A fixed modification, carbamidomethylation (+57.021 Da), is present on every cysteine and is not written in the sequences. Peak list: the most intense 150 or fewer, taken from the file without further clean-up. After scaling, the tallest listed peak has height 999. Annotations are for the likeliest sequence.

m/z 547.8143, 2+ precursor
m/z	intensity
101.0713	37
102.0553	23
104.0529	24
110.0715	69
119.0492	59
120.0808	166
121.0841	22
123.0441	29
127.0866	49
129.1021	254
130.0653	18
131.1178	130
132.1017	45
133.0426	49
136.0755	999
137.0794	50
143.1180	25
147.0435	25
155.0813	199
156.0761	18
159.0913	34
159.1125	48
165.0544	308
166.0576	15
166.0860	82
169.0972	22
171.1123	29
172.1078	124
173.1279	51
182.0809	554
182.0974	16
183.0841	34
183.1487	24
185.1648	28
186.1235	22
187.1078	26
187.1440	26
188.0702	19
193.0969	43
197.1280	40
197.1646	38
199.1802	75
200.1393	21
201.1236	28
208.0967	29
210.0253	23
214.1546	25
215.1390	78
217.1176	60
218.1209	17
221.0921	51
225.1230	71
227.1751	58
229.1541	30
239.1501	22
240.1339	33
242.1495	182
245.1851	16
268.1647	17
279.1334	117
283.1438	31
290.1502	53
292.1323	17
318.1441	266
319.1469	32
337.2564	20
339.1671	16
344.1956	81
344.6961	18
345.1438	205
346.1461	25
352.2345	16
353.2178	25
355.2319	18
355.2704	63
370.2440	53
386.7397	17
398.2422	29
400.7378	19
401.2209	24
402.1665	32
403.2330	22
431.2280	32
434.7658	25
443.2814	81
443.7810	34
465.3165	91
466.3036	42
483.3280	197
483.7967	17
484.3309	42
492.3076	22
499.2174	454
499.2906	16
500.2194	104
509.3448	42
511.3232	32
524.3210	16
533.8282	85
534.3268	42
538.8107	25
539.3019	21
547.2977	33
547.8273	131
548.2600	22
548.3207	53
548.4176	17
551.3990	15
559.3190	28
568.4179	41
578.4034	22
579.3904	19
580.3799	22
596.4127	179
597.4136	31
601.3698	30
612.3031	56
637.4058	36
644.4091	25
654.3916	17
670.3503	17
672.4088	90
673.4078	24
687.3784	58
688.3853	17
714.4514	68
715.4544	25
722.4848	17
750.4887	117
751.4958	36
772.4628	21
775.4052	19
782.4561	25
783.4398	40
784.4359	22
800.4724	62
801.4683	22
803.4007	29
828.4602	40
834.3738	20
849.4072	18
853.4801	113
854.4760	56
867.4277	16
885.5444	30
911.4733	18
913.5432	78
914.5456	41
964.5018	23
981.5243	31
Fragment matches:
ion	m/z
y1	182.0809
y2	345.1438
y3	402.1665
y4	499.2174
y5	612.3031
y7	853.4801
b2	242.1495
b3	370.2440
b4	483.3280
b5	596.4127
b7	750.4887
b8	913.5432
b2-NH3	225.1230
b3-H2O	352.2345
b3-NH3	353.2178
b4-H2O	465.3165
b4-NH3	466.3036
b5-H2O	578.4034
b5-NH3	579.3904
a2	214.1546
a5	568.4179
parent-H2O 2+	538.8107
parent-NH3 2+	539.3019
PG-CO internal	127.0866
PG internal	155.0813
GY-CO internal	193.0969
LL-CO internal	199.1802
GY internal	221.0921
LL internal	227.1751
LPG internal	268.1647
PGY internal	318.1441
KLL internal	355.2704
LPGY internal	431.2280
Q immonium	101.0713
Y immonium	136.0755
Y immonium M+1	137.0794
y1 M+1	183.0841
PGY internal M+1	319.1469
y2 M+1	346.1461
b4 M+1	484.3309
y4 M+1	500.2194
b5 M+1	597.4136
b7 M+1	751.4958
y7 M+1	854.4760
b8 M+1	914.5456
Proposed sequence: LQKLLPGYY
ID confidence: very strong, 99%
Modified residues: none
Precursor mass error: -2.9 ppm
Intensity explained: 53%
Bond coverage: 7 of 8
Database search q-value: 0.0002
Order taken from the database: L1-Q2

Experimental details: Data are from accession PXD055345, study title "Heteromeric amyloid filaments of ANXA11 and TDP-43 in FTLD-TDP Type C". The sample material stems from Homo sapiens. Conditions of this sample: material: prefrontal cortex, sarkosyl-insoluble filament extract; clinical group: FTLD-TDP type C; extract: sarkosyl-insoluble, chymotrypsin digest; fraction: 2. The digest was prepared with chymotrypsin. Spectra were recorded on Q Exactive Plus using HCD fragmentation.